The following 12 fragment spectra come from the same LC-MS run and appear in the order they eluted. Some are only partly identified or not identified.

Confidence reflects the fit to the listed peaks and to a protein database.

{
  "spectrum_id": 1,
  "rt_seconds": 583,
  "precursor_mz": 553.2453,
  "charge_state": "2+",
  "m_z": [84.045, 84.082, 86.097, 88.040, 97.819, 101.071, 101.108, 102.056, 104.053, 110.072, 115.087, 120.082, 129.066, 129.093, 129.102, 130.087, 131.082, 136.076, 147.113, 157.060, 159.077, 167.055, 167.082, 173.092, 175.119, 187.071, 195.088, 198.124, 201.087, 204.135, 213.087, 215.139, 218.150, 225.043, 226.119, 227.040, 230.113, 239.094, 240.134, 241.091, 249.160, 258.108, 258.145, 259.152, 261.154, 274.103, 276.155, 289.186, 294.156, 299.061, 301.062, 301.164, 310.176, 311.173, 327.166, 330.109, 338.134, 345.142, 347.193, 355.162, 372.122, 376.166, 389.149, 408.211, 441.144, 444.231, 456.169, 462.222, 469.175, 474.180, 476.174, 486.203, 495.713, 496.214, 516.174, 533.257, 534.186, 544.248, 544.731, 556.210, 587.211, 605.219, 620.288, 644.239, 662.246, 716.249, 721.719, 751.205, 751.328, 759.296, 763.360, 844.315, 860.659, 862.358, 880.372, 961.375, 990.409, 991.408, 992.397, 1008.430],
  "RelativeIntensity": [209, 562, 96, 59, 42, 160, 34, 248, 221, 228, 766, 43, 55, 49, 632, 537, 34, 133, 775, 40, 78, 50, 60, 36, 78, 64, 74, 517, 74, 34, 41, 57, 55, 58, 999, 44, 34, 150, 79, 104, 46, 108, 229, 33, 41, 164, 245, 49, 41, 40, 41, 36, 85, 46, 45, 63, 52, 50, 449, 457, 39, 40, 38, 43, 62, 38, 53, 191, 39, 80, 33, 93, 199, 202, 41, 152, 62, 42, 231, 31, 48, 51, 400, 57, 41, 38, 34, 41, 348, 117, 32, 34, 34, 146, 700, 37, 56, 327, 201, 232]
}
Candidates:
  PQEMSADAEK: 99%
Modifications: none
Elemental formula: C44H72N12O19S
Theoretical neutral mass: 1104.4757 Da
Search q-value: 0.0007
Peak labels: immonium E-H2O 84.045, immonium K-NH3 84.082, immonium D 88.040, immonium Q 101.071, immonium K 101.108, immonium E 102.056, immonium M 104.053, y1-H2O+ 129.102, y1-NH3+ 130.087, internal SA-CO 131.082, y1+ 147.113, internal SA 159.077, internal AE-CO 173.092, internal AD 187.071, a2+ 198.124, internal AE 201.087, b2+ 226.119, internal QE-CO 230.113, internal QE 258.108, y2-H2O+ 258.145, internal SAD 274.103, y2+ 276.155, a3+ 327.166, b3-NH3+ 338.134, internal SADA 345.142, y3+ 347.193, b3+ 355.162, y7++ 376.166, internal QEM 389.149, y4+ 462.222, b4-NH3+ 469.175, b4+ 486.203, y9-H2O++ 495.713, y9-H2O++ 13C 496.214, y5+ 533.257, precursor-NH3++ 544.731, b5-NH3+ 556.210, y6+ 620.288, y7+ 751.328, b7+ 759.296, y8-H2O+ 862.358, y8+ 880.372, y9-NH3+ 991.408, y9+ 1008.430

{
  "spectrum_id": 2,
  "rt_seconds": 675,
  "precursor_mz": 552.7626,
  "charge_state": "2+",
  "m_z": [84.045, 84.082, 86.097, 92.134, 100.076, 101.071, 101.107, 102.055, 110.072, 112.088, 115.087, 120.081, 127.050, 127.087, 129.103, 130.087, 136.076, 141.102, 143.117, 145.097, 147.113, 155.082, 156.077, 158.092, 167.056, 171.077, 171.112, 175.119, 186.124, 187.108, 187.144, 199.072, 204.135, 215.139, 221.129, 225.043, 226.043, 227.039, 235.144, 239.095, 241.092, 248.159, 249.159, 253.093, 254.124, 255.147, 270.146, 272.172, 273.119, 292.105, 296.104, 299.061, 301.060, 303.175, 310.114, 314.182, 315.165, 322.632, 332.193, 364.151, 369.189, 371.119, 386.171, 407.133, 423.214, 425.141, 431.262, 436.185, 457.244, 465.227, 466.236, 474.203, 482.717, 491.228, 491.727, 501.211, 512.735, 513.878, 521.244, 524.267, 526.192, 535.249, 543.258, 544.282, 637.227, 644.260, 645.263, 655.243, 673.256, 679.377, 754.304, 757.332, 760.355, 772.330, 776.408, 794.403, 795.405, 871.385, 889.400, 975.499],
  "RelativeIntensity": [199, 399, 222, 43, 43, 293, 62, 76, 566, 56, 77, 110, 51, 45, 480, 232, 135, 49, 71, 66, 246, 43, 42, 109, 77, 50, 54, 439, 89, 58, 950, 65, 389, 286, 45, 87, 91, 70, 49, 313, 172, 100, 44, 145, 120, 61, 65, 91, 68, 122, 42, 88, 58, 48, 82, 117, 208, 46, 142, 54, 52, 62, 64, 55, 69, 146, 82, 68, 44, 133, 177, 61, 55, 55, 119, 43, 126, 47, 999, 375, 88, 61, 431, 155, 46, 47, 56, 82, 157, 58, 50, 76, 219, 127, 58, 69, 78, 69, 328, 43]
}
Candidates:
  GDHDTFVQGK via the M+1 peak: 99%
Modifications: none
Elemental formula: C47H70N14O17
Theoretical neutral mass: 1102.5043 Da
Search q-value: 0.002
Peak labels: immonium Q-NH3 84.045, immonium K-NH3 84.082, immonium Q 101.071, immonium K 101.107, immonium H 110.072, immonium F 120.081, y1-H2O+ 129.103, y1-NH3+ 130.087, y1+ 147.113, y2-H2O+ 186.124, y2-NH3+ 187.108, y2+ 204.135, b3-H2O+ 292.105, b3+ 310.114, y3-H2O+ 314.182, y3-NH3+ 315.165, y3+ 332.193, internal DTF 364.151, b4-H2O+ 407.133, b4+ 425.141, y4+ 431.262, y8++ 466.236, internal HDTF 501.211, b5+ 526.192, precursor-H2O++ 543.258, a6+ 645.263, b6-H2O+ 655.243, b6+ 673.256, y6+ 679.377, b7+ 772.330, y7+ 794.403, y7+ 13C 795.405

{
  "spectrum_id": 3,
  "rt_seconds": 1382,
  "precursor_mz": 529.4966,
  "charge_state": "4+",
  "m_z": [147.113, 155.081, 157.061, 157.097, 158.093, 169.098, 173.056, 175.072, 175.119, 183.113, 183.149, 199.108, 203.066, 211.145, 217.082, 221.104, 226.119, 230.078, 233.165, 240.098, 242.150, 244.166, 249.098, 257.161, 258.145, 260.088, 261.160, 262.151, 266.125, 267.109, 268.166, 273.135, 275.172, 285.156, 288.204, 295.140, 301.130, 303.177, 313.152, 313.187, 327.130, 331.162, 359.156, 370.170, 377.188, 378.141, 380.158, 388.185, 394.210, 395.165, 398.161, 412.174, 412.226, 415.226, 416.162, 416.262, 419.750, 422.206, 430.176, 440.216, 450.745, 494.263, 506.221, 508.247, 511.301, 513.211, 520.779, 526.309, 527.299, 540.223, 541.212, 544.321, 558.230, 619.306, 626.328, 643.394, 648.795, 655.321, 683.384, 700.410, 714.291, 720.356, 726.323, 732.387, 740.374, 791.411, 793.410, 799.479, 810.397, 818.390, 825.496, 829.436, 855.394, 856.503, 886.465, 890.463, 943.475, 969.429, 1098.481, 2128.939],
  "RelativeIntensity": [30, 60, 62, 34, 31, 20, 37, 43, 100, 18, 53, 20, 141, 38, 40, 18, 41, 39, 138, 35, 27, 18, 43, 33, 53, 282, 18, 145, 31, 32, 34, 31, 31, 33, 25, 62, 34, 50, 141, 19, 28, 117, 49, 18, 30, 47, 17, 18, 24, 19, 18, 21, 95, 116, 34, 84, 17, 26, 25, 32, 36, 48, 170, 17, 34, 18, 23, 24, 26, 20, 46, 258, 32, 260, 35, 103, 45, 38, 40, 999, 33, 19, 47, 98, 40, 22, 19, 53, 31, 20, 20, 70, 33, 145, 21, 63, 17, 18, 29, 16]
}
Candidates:
  FLQEHYPTENDNDVHQK via the M+1 peak: 90%
Modifications: none
Elemental formula: C92H132N26O32
Theoretical neutral mass: 2112.9501 Da
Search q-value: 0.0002
Peak labels: y1+ 147.113, a2+ 233.165, y2-H2O+ 257.161, y2-NH3+ 258.145, b2+ 261.160, y2+ 275.172, y3+ 412.226, y4+ 511.301, y5+ 626.328, y11++ 648.795, b5+ 655.321, y6+ 740.374, b6+ 818.390, y7+ 855.394, y8+ 969.429, y9+ 1098.481

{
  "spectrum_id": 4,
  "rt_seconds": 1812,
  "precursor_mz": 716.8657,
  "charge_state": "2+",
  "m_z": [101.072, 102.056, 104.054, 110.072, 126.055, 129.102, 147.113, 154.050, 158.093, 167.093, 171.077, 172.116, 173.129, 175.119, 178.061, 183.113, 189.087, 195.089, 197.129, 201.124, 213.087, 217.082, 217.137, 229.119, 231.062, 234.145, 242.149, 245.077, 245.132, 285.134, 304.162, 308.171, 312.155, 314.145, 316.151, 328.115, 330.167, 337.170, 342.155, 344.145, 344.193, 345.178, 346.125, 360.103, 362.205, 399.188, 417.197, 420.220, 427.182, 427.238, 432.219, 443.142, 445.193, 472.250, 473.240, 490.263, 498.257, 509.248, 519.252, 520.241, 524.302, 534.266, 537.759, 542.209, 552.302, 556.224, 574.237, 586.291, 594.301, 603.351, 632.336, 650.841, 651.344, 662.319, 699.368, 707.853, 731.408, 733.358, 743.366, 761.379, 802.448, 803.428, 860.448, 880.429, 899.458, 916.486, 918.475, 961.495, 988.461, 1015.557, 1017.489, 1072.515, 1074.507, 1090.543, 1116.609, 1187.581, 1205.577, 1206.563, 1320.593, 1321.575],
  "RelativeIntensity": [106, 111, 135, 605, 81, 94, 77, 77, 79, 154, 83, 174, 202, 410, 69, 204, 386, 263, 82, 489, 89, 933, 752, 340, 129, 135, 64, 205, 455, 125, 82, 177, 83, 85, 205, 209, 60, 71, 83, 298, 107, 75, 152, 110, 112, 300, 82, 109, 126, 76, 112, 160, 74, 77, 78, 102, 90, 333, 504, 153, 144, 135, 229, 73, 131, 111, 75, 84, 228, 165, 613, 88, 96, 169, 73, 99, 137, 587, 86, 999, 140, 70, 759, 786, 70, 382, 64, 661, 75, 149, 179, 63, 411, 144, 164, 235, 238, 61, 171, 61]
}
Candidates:
  MLLGHFAQNGTSR via the M+1 peak: 99%
Modifications: none
Elemental formula: C61H98N20O18S
Theoretical neutral mass: 1430.7089 Da
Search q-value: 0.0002
Peak labels: immonium Q 101.072, immonium M 104.054, immonium H 110.072, y1-NH3+ 158.093, y1+ 175.119, a2+ 217.137, b2+ 245.132, internal LGH 308.171, internal AQN 314.145, internal GHF 342.155, y4+ 420.220, y9++ 509.248, a5+ 524.302, y5+ 534.266, y10++ 537.759, b5+ 552.302, y11++ 594.301, y12++ 650.841, y12++ 13C 651.344, y6+ 662.319, b6+ 699.368, precursor-NH3++ 707.853, y7+ 733.358, y8+ 880.429, y9+ 1017.489, y10+ 1074.507, y11+ 1187.581

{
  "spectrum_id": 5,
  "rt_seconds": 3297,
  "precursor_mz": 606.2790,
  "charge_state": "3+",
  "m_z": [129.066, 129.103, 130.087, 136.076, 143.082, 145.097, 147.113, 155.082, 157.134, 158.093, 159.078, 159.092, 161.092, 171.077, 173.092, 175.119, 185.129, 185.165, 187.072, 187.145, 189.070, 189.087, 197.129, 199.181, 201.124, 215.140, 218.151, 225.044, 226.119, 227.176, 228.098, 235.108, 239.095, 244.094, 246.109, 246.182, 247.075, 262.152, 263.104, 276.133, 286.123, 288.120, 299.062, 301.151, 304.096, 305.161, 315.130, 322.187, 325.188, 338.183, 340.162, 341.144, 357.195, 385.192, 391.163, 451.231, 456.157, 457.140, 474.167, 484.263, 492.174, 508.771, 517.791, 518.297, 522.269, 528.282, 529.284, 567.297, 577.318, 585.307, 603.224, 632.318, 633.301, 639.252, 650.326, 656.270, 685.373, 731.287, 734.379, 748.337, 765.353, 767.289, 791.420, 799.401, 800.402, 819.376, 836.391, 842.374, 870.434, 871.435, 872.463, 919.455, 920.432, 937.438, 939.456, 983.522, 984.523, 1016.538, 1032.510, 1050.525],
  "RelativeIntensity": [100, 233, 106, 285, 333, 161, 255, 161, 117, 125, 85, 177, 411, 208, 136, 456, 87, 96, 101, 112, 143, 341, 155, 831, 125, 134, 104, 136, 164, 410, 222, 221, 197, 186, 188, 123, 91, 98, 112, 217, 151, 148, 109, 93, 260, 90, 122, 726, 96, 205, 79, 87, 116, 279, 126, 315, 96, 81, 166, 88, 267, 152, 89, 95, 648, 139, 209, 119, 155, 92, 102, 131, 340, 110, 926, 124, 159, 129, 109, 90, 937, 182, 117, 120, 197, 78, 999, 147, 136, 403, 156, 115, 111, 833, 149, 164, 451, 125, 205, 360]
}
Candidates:
  STGMDFQLTADQAEFR: 99%
Modifications: none
Elemental formula: C77H117N21O28S
Theoretical neutral mass: 1815.8098 Da
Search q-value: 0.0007
Cleavage: one end was not made by the enzyme
Peak labels: internal TA-CO 145.097, internal TA-H2O 155.082, y1-NH3+ 158.093, internal TG 159.078, a2+ 161.092, b2-H2O+ 171.077, internal TA 173.092, y1+ 175.119, internal AD 187.072, internal LT-CO 187.145, internal GM 189.070, b2+ 189.087, internal LT-H2O 197.129, internal LT 215.140, y3++ 226.119, b3-H2O+ 228.098, internal DF-CO 235.108, internal DQ 244.094, b3+ 246.109, internal MD 247.075, internal DF 263.104, internal FQ 276.133, internal TAD 288.120, internal GMD 304.096, y2-NH3+ 305.161, internal ADQ 315.130, y2+ 322.187, internal DFQ 391.163, y3+ 451.231, b5-H2O+ 474.167, b5+ 492.174, y4+ 522.269, y5-H2O+ 632.318, y5-NH3+ 633.301, y5+ 650.326, y6+ 765.353, y7+ 836.391, y8+ 937.438, y9-H2O+ 1032.510, y9+ 1050.525

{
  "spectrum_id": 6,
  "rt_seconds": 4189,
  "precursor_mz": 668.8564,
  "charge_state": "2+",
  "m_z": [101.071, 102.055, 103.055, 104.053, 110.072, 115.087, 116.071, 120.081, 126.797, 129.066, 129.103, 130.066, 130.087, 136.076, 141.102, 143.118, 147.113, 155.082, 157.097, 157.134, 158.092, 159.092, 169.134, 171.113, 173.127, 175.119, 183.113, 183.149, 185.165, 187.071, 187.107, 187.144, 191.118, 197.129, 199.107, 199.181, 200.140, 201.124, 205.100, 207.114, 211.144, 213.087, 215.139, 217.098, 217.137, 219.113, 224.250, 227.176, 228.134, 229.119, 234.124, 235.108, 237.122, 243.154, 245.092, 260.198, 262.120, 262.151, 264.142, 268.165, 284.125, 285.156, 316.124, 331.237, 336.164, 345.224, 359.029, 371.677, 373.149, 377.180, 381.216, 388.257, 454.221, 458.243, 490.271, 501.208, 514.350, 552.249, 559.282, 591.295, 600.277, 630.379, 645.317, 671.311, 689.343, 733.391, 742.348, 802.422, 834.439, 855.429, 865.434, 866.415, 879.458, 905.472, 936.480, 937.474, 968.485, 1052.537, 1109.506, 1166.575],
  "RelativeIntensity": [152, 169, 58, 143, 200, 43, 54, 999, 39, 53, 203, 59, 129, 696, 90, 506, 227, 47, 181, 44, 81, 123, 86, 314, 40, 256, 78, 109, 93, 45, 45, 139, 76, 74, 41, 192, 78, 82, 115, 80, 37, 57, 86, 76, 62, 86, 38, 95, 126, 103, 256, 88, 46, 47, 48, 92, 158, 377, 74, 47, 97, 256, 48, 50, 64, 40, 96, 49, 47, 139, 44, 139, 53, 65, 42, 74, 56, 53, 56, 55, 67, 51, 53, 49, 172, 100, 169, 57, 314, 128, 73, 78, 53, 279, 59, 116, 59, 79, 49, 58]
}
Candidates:
  GLNFATCLEGALK: 90%
Modifications: none
Elemental formula: C59H97N15O18S
Theoretical neutral mass: 1335.6857 Da
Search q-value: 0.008
Peak labels: immonium E 102.055, immonium F 120.081, y1-H2O+ 129.103, y1-NH3+ 130.087, a2+ 143.118, y1+ 147.113, b2+ 171.113, y2+ 260.198, b3+ 285.156, y3+ 331.237, y4+ 388.257, y6+ 630.379, y7+ 733.391, y8+ 834.439, y9+ 905.472, y10+ 1052.537, y11+ 1166.575

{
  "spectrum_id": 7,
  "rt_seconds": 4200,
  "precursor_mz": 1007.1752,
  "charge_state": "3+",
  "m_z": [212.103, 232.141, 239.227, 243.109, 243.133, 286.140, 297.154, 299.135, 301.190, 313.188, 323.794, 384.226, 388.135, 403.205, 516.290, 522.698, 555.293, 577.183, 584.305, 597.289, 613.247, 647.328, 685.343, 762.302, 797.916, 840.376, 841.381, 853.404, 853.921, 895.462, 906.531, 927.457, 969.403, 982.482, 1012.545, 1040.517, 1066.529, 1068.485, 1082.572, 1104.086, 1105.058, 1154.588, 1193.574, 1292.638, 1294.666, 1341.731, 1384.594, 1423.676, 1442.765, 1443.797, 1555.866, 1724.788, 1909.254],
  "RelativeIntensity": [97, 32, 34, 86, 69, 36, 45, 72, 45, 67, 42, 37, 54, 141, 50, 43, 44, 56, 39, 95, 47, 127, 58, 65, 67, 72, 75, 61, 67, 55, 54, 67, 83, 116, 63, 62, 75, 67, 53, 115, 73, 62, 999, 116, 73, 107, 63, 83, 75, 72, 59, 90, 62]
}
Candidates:
  AQLEAATGQGILGAAGNAMVPNSTFMIGNGR via the M+2 peak: 90%
Modifications: none
Elemental formula: C127H209N39O42S2
Theoretical neutral mass: 3016.4859 Da
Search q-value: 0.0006
Peak labels: internal PN 212.103, y2+ 232.141, internal GQG 243.109, internal LE 243.133, internal PNS 299.135, b3+ 313.188, y4+ 403.205, y5+ 516.290, b6+ 584.305, y11++ 597.289, y6+ 647.328, b7+ 685.343, b9-NH3+ 853.404, y8+ 895.462, b10+ 927.457, y9+ 982.482, a11+ 1012.545, b11+ 1040.517, y11+ 1193.574, y12+ 1292.638, y13+ 1423.676

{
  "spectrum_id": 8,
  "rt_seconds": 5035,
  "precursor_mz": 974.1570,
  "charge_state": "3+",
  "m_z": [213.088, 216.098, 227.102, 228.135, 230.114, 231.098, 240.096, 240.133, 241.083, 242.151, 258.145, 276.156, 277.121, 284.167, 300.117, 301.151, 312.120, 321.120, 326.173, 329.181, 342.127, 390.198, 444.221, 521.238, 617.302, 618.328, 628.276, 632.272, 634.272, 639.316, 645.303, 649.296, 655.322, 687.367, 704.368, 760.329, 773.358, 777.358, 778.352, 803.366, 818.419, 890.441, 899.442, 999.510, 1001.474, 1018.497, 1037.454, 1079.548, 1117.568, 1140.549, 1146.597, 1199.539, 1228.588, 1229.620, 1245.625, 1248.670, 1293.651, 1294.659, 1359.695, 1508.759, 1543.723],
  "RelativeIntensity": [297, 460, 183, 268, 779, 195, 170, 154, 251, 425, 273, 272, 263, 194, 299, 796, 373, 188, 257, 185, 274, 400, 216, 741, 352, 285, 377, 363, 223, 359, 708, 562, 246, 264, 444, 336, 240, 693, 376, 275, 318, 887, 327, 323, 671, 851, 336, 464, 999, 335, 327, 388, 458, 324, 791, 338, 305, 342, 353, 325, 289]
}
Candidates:
  TQAMNVGTLTESLSQLQVQLQQMNEK via the M+1 peak: 90%
  TQAMNVGTLTESLSQ(deam)LQVQLQQMNEK: 5%
Modifications: none
Elemental formula: C121H207N35O44S2
Theoretical neutral mass: 2918.4478 Da
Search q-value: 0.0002
Peak labels, taking the likeliest candidate: b2-NH3+ 213.088, internal SQ 216.098, internal QV 228.135, b2+ 230.114, internal TE 231.098, internal QL 242.151, y2-H2O+ 258.145, y2+ 276.156, b3+ 301.151, internal LSQ 329.181, y3+ 390.198, y4+ 521.238, b6-NH3+ 628.276, y5-NH3+ 632.272, b6+ 645.303, y5+ 649.296, y6-NH3+ 760.329, y6+ 777.358, b8+ 803.366, y7+ 890.441, y8-NH3+ 1001.474, y8+ 1018.497, y9+ 1117.568, y10+ 1245.625

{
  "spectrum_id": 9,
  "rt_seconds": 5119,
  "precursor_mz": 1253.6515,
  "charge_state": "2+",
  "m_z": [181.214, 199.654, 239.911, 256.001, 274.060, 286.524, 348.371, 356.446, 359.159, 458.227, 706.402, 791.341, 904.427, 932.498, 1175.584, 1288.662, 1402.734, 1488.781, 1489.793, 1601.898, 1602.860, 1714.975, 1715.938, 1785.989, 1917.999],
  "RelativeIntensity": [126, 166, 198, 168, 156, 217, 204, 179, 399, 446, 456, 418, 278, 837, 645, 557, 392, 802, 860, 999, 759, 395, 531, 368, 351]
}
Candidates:
  TEQVMMALLSLINEPEPSHPIR via the M+1 peak: 90%
Modifications: none
Elemental formula: C109H181N29O34S2
Theoretical neutral mass: 2504.2767 Da
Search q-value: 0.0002
Peak labels: b3+ 359.159, b4+ 458.227, y6+ 706.402, b7+ 791.341, b8+ 904.427, y8+ 932.498, y10+ 1175.584, y11+ 1288.662, y13+ 1488.781, y13+ 13C 1489.793, y15+ 1714.975, y16+ 1785.989

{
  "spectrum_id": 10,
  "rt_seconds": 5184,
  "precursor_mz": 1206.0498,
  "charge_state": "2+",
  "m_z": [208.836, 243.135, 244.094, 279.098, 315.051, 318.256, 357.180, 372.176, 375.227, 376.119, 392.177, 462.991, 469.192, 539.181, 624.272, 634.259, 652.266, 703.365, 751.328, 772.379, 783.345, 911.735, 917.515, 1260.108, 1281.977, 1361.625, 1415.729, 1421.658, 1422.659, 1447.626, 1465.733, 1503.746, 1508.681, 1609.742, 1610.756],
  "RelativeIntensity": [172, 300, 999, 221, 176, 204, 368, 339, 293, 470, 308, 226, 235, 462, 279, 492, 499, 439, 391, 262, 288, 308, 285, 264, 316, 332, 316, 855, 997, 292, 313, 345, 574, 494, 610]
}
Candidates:
  DQLEEWSTPEMNLFEDALDK via the M+1 peak: 80%
Peak labels: b2+ 244.094, b3+ 357.180, internal LEE 372.176, y3+ 375.227, b4-NH3+ 469.192, b6-H2O+ 783.345, y12+ 1421.658, y12+ 13C 1422.659, y14+ 1609.742, y14+ 13C 1610.756

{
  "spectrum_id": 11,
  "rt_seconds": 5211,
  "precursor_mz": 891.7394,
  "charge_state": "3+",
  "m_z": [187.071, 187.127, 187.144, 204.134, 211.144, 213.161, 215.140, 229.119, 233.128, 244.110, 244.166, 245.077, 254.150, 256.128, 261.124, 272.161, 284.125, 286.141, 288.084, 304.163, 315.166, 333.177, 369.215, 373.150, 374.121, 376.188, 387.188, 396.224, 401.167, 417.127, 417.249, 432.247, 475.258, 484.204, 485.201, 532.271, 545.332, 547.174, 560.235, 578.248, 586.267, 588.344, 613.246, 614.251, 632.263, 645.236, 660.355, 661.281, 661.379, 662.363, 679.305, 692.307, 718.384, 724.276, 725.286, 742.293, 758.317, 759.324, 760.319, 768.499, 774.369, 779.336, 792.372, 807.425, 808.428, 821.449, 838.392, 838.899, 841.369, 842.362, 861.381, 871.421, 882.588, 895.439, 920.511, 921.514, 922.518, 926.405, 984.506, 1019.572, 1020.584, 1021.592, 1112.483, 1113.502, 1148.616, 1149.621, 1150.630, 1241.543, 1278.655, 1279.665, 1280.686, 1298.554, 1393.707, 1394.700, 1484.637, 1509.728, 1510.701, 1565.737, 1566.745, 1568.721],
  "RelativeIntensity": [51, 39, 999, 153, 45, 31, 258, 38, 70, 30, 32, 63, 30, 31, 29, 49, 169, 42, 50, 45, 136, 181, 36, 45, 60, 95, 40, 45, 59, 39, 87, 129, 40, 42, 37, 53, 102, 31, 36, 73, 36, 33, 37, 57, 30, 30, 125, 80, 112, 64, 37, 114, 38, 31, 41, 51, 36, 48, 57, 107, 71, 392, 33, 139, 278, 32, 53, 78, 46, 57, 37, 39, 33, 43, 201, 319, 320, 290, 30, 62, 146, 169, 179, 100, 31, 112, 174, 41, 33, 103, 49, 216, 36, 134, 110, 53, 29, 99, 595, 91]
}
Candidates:
  GEPIPYSTETIWGEWFSC(cam)DIER via the M+1 peak: 99%
Modifications: carbamidomethylation on C18
Elemental formula: C121H170N28O39S
Theoretical neutral mass: 2671.1901 Da
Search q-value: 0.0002
Peak labels: b2+ 187.071, a3+ 256.128, b3+ 284.125, y2+ 304.163, y3+ 417.249, y4+ 532.271, y5+ 692.307, y6+ 779.336, y13-NH3++ 841.369, y7+ 926.405, y8+ 1112.483, y9+ 1241.543, y10+ 1298.554, y11+ 1484.637

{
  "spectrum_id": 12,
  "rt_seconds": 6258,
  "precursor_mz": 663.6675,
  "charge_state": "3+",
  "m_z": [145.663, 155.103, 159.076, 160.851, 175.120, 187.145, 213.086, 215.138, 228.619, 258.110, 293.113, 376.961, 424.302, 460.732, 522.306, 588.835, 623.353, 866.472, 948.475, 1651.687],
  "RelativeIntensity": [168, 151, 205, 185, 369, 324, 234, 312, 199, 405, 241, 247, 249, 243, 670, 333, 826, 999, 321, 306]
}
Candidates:
  LTTGNMFDLEGSVTFTVR via the M+1 peak: 90%
Modifications: none
Elemental formula: C87H138N22O29S
Theoretical neutral mass: 1986.9721 Da
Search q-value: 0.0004
Peak labels: internal TG 159.076, y1+ 175.120, a2+ 187.145, b2+ 215.138, y4+ 522.306, y5+ 623.353, y8+ 866.472

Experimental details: The digesting enzyme was trypsin. The method of fragmentation was HCD.